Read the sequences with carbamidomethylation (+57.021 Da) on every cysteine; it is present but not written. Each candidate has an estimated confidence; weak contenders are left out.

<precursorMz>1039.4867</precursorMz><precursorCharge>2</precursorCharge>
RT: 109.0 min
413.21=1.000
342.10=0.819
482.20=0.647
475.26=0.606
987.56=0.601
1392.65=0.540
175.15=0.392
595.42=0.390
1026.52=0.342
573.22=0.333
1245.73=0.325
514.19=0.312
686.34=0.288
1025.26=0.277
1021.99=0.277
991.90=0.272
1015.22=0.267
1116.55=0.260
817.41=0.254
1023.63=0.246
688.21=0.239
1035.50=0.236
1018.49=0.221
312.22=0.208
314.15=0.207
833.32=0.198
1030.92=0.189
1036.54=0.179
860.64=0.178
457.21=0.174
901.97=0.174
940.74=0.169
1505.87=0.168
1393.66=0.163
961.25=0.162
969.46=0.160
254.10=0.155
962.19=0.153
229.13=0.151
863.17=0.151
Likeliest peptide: (+27.99)-EALACLFEEGLENVYHR [90%]
Formula: C91H136N24O30S
Calculated monoisotopic mass: 2076.9575 Da
Precursor error: +0.7 ppm
Bonds covered: 13 of 16
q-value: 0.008
Precursor neutral mass: 2076.959 Da
Order taken from the database: G10-L11, E12-V14
Ions assigned:
- y1, 175.15
- b2, 229.13
- y2, 312.22
- a3, 314.15
- b3, 342.10
- b4, 413.21
- y3-H2O, 457.21
- y3, 475.26
- b5, 573.22
- b6, 686.34
- y6, 817.41
- b7, 833.32
- y16++, 961.25
- y8-H2O, 969.46
- y8, 987.56
- y9, 1116.55
- y10, 1245.73
- y11, 1392.65
- y11 M+1, 1393.66
- y12, 1505.87

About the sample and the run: The biological material was derived from Methylorubrum extorquens PA1. Conditions of this sample: strain: PA1; material: bacterial cells. Proteolysis was carried out with trypsin. Instrument used: Orbitrap Fusion. Fragmentation used: HCD. The fragment scans are low resolution (about ±0.5 m/z).